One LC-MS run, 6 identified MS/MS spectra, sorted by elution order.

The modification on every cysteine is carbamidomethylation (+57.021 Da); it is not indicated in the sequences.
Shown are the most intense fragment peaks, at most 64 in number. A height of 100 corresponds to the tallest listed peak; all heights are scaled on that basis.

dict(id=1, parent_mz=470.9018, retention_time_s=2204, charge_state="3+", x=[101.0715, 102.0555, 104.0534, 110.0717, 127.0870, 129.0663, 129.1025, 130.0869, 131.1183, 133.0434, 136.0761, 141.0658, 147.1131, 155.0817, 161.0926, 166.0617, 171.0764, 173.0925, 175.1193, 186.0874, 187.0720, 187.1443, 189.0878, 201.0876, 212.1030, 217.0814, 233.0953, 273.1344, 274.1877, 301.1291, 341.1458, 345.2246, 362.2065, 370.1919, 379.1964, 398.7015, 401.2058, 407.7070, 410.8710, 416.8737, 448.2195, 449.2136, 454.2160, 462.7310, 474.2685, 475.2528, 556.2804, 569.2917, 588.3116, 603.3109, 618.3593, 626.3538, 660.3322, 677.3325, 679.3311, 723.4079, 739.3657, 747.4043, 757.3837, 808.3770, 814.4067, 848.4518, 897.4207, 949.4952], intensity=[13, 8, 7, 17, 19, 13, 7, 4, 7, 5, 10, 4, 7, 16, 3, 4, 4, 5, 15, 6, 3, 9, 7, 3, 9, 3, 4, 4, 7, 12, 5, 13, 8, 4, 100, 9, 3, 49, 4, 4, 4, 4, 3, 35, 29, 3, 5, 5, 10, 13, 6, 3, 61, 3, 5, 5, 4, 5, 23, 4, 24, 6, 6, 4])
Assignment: LCTSTTESEVKR
Reliability: 0.90
Next best: -
Labelled peaks: 102.06 imm E, 133.04 imm C(cam), 175.12 y1, 475.25 y8^2+, 569.29 y10^2+, 618.36 y5, 747.40 y6, 848.45 y7, 949.50 y8

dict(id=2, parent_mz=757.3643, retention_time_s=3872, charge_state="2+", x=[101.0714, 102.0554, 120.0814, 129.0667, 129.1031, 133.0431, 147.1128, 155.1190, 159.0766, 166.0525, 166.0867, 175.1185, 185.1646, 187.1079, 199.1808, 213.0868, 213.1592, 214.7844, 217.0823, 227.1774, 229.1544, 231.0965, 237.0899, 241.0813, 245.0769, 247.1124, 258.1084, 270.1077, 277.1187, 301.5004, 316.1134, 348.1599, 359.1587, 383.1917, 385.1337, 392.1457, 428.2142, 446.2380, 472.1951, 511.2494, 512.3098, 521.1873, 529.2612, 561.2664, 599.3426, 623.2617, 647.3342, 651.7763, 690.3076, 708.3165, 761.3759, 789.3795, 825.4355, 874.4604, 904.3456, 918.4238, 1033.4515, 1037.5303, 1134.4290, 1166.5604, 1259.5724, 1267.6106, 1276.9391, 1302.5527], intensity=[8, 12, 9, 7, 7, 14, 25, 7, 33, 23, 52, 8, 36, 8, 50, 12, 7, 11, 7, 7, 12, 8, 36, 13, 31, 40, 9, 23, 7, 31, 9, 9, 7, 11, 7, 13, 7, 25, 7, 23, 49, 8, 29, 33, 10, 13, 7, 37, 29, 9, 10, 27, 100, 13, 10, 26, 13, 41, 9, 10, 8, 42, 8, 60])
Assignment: VM[+15.9949]TEYLNAQETAK
Reliability: 0.99
Next best: -
Labelled peaks: 101.07 imm Q, 102.06 imm E, 129.10 y1-H2O, 147.11 y1, 247.11 b2, 348.16 b3, 647.33 y6, 761.38 y7, 874.46 y8, 1037.53 y9, 1166.56 y10, 1267.61 y11

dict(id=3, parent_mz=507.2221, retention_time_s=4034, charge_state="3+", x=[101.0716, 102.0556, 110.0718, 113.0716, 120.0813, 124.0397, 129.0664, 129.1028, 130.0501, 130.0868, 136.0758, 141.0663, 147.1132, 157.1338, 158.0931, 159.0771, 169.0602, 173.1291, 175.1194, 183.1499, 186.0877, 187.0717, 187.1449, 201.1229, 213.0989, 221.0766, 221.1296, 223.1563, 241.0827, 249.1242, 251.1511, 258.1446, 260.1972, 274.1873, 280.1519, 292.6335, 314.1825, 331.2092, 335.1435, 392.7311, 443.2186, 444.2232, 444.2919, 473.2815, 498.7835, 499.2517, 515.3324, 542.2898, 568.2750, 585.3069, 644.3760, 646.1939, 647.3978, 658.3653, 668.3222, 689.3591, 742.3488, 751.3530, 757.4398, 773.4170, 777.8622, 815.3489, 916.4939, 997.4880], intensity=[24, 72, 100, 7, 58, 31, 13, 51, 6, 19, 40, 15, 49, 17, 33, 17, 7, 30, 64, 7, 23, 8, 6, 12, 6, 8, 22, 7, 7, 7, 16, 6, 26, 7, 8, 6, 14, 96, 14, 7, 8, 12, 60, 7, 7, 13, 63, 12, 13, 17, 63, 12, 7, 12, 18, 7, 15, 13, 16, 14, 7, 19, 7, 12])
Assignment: NADDDDTEEALGVR
Reliability: 0.99
Next best: -
Labelled peaks: 102.06 imm E, 158.09 a2, 169.06 b2-NH3, 175.12 y1, 186.09 b2, 274.19 y2, 314.18 y3-NH3, 331.21 y3, 444.29 y4, 515.33 y5, 644.38 y6, 646.19 b6, 773.42 y7

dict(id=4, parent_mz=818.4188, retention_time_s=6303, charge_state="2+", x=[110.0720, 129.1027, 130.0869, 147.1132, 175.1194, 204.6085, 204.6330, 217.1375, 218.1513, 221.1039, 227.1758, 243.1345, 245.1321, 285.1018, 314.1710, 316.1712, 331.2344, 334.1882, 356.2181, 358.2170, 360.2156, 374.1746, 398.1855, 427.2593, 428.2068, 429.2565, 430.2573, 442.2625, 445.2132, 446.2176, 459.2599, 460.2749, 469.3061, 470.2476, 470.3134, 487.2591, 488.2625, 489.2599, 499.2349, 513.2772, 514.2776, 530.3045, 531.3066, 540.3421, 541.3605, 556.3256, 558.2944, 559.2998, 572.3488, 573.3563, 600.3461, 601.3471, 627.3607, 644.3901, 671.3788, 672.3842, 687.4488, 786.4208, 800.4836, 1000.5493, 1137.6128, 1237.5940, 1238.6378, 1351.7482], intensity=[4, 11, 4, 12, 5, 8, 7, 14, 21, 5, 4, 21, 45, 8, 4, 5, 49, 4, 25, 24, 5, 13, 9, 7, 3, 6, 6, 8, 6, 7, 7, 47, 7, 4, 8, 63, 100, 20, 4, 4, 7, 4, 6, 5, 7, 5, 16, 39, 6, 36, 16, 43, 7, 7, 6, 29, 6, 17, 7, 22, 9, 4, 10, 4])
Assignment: M[+15.9949]HLTHPLELFPER
Reliability: 0.90
Next best: -
Labelled peaks: 110.07 imm H, 175.12 y1, 221.10 b2-CH4SO, 285.10 b2, 334.19 b3-CH4SO, 398.19 b3, 499.23 b4, 786.42 p-CH4SO^2+, 1000.55 y8, 1137.61 y9, 1238.64 y10, 1351.75 y11

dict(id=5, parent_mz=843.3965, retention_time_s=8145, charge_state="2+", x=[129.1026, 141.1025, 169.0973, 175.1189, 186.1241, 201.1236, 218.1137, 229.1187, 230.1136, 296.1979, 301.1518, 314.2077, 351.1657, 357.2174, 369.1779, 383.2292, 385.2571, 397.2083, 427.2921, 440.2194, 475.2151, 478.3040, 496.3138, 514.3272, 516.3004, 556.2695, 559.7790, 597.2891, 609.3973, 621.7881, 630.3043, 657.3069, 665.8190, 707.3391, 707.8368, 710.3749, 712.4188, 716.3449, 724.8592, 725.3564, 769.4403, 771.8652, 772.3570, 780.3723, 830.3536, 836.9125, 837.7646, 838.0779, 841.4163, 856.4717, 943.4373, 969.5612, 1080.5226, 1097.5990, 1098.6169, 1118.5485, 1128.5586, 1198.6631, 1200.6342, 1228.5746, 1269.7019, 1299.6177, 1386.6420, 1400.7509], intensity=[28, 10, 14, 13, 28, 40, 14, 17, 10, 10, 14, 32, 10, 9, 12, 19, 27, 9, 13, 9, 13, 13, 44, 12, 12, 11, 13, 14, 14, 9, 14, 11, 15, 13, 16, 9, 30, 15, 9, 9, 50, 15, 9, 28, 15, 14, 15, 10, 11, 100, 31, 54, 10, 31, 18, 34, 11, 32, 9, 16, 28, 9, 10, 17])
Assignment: EVASAMQQMLAESYK
Reliability: 0.90
Next best: -
Labelled peaks: 129.10 y1-H2O, 201.12 a2, 229.12 b2, 369.18 b4-H2O, 397.21 y3, 440.22 b5-H2O, 597.29 y5, 710.37 y6, 841.42 y7, 1228.57 y10, 1299.62 y11, 1386.64 y12

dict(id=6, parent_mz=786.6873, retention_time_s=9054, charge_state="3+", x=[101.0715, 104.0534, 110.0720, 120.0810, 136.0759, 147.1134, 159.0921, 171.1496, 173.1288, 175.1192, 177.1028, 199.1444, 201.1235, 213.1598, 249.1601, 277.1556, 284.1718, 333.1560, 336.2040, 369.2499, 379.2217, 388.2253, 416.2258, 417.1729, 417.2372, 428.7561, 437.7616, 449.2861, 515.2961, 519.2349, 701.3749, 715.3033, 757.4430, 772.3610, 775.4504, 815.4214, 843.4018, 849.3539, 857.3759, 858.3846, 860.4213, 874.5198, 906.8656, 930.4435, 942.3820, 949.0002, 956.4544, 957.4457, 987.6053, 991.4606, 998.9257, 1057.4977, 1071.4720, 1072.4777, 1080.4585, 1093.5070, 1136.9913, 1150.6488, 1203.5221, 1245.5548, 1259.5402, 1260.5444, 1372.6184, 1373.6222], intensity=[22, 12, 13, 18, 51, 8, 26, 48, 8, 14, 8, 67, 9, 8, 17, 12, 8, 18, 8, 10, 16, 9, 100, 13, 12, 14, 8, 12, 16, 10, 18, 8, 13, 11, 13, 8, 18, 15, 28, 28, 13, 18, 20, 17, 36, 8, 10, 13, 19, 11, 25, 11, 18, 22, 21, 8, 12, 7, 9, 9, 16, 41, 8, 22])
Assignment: GFQWVTGDTGTDYDNWVPSGR
Reliability: 0.90
Next best: -
Labelled peaks: 101.07 imm Q, 120.08 imm F, 136.08 imm Y, 159.09 imm W, 175.12 y1, 177.10 a2, 333.16 b3, 416.23 y4, 515.30 y5, 519.23 b4, 701.37 y6, 815.42 y7, 930.44 y8, 1093.51 y9
Probably mixed in: VHVLPQTVLYIADAETFSGHEECHEHK, 4+, precursor 787.38. Ions: 147.11 y1, 284.17 y2, 336.20 b3, 449.29 b4, 775.45 b7, 874.52 b8, 987.61 b9

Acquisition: Sample details: organism: Gallus gallus; fraction: high-pH fraction 7. The proteins were cleaved with trypsin. The mass spectrometer used was Q Exactive, with HCD as the fragmentation method.